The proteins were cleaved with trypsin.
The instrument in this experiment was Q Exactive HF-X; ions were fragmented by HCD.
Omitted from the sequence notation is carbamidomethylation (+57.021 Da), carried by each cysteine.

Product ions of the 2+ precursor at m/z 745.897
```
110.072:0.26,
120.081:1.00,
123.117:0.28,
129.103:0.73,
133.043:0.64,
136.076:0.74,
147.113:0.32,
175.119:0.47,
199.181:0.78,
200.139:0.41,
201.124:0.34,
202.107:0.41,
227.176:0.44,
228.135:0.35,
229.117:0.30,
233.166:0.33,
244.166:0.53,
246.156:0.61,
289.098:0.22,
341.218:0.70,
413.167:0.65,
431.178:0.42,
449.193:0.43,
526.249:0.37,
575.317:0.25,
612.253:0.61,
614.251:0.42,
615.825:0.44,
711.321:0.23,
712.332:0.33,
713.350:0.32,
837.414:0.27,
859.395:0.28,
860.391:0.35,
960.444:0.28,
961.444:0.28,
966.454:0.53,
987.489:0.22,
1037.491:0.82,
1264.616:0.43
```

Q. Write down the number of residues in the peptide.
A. Residues: 13.

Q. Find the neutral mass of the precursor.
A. First m/z − 1.00728, then × 2: 1489.779 Da.

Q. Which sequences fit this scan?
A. LINLAEFDTIDAR
Posterior probability: 99%

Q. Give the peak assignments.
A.
ion	m/z
imm(F)	120.081
y9	1037.491
a2	199.181
b3	341.218
y2	246.156
y8	966.454
y1	175.119
b2	227.176
y11	1264.616
y7	837.414
y5	575.317

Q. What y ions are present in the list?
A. y1, y2, y5, y7, y8, y9 and y11.

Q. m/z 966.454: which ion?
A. It is y8 at m/z 966.454: the last 8 residues (EFDTIDAR), charge 1+.